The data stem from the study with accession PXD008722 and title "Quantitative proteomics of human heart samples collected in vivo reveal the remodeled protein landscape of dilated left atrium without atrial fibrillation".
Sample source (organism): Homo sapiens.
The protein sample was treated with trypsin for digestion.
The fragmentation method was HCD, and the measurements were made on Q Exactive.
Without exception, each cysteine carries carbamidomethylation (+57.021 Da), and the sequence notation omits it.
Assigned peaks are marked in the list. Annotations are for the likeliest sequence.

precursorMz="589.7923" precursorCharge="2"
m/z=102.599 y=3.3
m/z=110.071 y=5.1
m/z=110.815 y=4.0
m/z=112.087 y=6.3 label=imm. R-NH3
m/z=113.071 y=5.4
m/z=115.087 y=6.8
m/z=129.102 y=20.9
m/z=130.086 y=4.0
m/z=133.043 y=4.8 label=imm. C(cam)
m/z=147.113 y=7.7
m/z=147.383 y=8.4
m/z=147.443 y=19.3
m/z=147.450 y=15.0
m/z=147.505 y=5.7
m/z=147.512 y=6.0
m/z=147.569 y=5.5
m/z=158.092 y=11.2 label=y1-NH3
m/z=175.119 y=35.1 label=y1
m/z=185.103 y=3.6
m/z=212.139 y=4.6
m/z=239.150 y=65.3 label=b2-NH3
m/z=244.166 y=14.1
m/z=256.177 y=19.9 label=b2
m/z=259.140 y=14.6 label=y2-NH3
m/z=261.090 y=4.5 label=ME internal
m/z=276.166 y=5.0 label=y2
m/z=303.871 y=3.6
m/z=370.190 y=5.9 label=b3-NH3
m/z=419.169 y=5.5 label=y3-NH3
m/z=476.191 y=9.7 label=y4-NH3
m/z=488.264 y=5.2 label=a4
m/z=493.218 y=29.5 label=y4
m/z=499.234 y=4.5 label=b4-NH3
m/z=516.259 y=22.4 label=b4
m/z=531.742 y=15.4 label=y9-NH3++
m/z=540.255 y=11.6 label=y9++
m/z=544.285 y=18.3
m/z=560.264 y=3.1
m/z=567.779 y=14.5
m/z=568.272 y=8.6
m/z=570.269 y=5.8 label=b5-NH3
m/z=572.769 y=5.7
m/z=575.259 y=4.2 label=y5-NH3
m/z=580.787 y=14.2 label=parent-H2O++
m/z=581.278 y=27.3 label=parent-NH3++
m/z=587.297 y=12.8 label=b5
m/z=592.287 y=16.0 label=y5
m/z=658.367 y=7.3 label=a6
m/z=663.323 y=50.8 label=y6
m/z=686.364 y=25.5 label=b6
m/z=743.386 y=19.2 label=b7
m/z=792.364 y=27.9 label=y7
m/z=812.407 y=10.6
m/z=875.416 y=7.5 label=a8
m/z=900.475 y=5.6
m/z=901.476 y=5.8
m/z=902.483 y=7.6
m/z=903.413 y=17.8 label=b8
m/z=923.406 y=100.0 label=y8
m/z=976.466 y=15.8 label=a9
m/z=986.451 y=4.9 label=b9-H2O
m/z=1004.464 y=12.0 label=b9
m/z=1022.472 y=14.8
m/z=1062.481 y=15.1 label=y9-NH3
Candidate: VRMEAVGCTR
Confidence in the match: confident
Monoisotopic mass: 1177.5696 Da; Precursor mass error: +0.4 ppm; Cleavages seen: 9 of 9; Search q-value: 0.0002; Source protein: Obscurin (OBSCN, Q5VST9); Residues the ladder does not order: none